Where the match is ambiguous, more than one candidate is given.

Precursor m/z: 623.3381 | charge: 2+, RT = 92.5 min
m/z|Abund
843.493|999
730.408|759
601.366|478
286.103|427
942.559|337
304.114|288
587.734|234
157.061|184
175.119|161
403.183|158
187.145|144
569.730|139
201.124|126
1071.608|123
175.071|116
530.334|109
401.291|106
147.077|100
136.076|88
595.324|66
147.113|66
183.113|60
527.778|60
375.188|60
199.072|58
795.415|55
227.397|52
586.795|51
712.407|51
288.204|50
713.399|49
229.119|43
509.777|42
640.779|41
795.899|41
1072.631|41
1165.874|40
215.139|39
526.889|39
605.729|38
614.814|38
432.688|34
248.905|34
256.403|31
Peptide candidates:
  SSEVLEAEILR, probability 0.99
PTMs: none | Monoisotopic mass: 1244.6612 Da | Mass error: +0.3 ppm | Intensity explained: 75% | Backbone bonds with an ion: 9 of 10 | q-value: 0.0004 | Source protein: Pyrrolidone-carboxylate peptidase (pcp, Q04L55) | Location: 47-57 | Species: Streptococcus pneumoniae | Observed mass: 1244.662 Da
Peak identities: 147.077 [a2+], 157.061 [b2-H2O+], 175.071 [b2+], 175.119 [y1+], 201.124 [EV-CO internal], 229.119 [EV internal], 286.103 [b3-H2O+], 288.204 [y2+], 304.114 [b3+], 375.188 [a4+], 401.291 [y3+], 403.183 [b4+], 530.334 [y4+], 601.366 [y5+], 712.407 [y6-H2O+], 730.408 [y6+], 843.493 [y7+], 942.559 [y8+], 1071.608 [y9+]

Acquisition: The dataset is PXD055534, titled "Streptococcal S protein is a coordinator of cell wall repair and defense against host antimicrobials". The sample is from Streptococcus pneumoniae D39. Sample details: strain: D39; material: cell lysate; medium: C+Y medium; time: exponential phase (OD600 0.2); extract: GFP-Trap pull-down. Peptides were generated by digestion with trypsin. Mass spectrometer used: Orbitrap Exploris 480.